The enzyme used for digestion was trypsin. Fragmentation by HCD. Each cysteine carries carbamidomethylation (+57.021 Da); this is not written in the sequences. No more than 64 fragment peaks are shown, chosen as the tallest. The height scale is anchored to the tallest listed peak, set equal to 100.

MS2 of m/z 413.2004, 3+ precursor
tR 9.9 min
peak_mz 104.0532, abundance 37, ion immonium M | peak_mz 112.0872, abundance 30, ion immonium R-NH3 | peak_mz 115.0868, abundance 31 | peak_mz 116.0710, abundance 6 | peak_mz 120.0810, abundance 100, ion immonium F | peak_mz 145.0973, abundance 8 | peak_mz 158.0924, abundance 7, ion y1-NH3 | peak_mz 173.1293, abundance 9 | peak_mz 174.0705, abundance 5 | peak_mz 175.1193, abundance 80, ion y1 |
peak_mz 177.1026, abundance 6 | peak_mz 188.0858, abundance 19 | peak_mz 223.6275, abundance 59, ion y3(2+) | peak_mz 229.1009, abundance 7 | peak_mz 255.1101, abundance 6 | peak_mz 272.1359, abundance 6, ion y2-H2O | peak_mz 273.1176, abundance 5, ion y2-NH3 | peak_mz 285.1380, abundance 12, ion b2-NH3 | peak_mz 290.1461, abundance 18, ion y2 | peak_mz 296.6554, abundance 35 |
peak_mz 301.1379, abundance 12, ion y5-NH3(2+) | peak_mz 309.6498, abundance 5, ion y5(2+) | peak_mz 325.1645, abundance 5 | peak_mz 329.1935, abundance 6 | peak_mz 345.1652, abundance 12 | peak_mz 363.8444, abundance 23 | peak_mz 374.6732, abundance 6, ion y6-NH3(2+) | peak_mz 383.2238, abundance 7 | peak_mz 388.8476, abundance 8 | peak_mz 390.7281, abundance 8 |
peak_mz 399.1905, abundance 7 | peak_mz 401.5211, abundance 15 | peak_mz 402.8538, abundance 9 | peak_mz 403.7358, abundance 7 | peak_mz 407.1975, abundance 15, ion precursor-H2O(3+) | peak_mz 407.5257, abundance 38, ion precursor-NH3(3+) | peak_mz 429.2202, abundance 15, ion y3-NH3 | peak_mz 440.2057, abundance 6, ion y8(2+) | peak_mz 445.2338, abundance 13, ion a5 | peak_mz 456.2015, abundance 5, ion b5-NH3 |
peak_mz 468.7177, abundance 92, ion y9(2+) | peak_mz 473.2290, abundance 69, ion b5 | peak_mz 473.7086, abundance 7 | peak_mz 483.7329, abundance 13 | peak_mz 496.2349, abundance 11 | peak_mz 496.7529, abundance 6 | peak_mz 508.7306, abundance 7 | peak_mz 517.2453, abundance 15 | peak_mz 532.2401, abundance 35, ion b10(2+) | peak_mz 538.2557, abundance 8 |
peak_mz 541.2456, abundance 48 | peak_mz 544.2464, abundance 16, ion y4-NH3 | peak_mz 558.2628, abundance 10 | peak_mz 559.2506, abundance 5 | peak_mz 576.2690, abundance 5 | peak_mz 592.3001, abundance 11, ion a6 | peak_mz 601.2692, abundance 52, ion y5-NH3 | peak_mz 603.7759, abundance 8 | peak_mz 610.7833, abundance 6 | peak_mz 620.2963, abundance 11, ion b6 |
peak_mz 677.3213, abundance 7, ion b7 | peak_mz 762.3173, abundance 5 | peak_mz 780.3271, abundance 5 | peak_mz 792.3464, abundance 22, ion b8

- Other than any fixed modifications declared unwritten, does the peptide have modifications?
  Yes, specifically methylation on R2.

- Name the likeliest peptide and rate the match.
  #1 MR(me)GGGFGDRDR | 99%

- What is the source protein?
  Probable ATP-dependent RNA helicase DDX17 (DDX17, Q92841), residues 80 to 90.